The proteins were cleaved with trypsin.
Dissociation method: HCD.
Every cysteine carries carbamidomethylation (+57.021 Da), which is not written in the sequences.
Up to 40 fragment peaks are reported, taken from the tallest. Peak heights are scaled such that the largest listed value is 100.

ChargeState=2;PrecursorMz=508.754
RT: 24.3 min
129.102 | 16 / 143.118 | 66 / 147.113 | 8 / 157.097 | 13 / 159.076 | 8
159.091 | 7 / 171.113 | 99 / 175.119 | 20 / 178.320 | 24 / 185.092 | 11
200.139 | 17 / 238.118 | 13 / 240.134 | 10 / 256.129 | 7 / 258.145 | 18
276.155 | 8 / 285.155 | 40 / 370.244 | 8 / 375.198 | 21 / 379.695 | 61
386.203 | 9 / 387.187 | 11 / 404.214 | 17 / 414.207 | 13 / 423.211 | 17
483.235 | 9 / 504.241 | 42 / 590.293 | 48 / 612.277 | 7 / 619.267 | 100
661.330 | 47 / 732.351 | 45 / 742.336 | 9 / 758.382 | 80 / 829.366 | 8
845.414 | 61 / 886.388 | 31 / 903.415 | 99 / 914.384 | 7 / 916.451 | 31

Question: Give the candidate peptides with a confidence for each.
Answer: LGNLDEAER - confident, 99%

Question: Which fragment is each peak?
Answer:
175.119,y(1)
375.198,y(3)
504.241,y(4)
619.267,y(5)
732.351,y(6)
903.415,y(8)
171.113,b(2)
285.155,b(3)
829.366,y(7)-NH3
886.388,y(8)-NH3
143.118,a(2)
Likely co-fragmented peptide: VASPAWQEK/2 at m/z 508.26, with y(1) 147.113, b(3) 258.145, y(2) 276.155, y(3) 404.214, y(4) 590.293, y(5) 661.330, y(6) 758.382, y(7) 845.414, y(8) 916.451